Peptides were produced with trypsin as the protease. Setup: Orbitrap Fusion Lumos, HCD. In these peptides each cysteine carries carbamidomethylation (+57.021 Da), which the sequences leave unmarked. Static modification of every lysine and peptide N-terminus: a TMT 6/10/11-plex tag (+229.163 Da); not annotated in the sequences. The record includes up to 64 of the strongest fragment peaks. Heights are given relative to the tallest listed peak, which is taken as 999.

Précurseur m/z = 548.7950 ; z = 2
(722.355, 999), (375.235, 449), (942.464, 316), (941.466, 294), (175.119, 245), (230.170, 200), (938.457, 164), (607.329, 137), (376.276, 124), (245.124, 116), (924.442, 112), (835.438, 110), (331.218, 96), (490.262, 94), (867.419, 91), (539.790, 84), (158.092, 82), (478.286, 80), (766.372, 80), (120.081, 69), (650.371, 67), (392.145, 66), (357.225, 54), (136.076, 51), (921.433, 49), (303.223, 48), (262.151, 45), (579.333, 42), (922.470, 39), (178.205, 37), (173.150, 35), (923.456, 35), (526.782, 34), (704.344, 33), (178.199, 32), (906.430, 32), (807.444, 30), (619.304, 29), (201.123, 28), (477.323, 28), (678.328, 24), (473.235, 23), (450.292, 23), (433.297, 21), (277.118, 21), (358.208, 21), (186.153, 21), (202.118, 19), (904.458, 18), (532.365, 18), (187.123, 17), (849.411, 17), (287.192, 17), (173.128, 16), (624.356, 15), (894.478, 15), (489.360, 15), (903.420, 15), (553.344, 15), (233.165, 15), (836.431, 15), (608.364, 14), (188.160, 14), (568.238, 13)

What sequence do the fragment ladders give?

Precursor (2+) at m/z 548.7950: neutral mass 1095.575 Da.

We read the y series from the C-terminus, starting from water plus a proton (19.018):
y1 175.119: +156.101 = R
y2 262.151: +87.032 = S
y3 375.235: +113.084 = L/I
y4 490.262: +115.027 = D
y5 619.304: +129.042 = E
y6 766.372: +147.068 = F
MH+ exceeds the last y ion by 330.21, corresponding to T with the terminal +229.16

Reading the b ions from the N-terminus, with a proton (1.007) as the start:
b1 331.218: +330.211 = T with the terminal +229.16
b2 478.286: +147.068 = F
b3 607.329: +129.043 = E
b4 722.355: +115.026 = D
b5 835.438: +113.083 = L/I
b6 922.470: +87.032 = S
Remaining mass between the last b ion and MH+ - H2O: 156.10 = R

TFEDISR matches; calculated mass 1095.576 Da. The steps do not tell L from I, so the letters chosen there are not shown by the ladders.

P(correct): 0.99
What each peak is:
b4	722.36
y3	375.24
y1	175.12
whole tag	230.17
b3	607.33
y2-NH3	245.12
b5	835.44
b1	331.22
y4	490.26
prec-H2O^2	539.79
y1-NH3	158.09
b2	478.29
y6	766.37
immonium F	120.08
int. FED	392.15
y3-H2O	357.23
a1	303.22
y2	262.15
a3	579.33
b6	922.47
b4-H2O	704.34
a5	807.44
y5	619.30
int. IS	201.12
y4-NH3	473.24
a2	450.29
int. FE	277.12
y3-NH3	358.21
b6-H2O	904.46
int. IS-CO	173.13
a6	894.48